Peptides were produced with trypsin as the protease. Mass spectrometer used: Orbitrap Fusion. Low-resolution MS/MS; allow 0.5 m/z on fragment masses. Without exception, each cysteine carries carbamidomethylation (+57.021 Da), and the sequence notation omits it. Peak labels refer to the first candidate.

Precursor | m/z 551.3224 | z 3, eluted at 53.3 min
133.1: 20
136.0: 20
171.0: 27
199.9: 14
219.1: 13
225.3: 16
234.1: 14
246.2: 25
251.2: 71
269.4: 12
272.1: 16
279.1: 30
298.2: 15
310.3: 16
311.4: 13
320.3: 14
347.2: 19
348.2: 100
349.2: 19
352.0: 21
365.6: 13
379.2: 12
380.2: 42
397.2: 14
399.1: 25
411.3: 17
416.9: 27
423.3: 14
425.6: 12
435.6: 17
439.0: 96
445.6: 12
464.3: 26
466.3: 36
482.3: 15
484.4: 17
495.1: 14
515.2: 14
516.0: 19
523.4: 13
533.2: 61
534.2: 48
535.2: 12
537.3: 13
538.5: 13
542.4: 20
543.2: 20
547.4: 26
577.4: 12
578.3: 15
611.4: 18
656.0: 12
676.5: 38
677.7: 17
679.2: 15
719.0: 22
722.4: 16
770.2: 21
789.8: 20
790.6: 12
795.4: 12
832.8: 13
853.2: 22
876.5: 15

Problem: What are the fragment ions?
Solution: y2 +SK (234.1), y3 +I (347.2), y5 +SI (547.4), y6 +E (676.5), y8 +SL (876.5), y8 2+ (439.0), y14 2+ (770.2), b3 +LAL (298.2), b4 +T (399.1), b5-H2O (482.3), imm(Y) (136.0)

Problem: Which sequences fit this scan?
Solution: LALTTLYSLESIISK [99%]

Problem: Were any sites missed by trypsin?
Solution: No.

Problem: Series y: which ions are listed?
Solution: y2, y3, y5, y6, y8 and y14.

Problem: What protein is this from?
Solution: Histidine biosynthesis bifunctional protein hisIE, chloroplastic (HISN2, O82768), residues 171 to 185 (not unique: other genes encoding it, 4).

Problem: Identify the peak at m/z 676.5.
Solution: Ion y6 is the peak at m/z 676.5: the last 6 residues (ESIISK), charge 1+.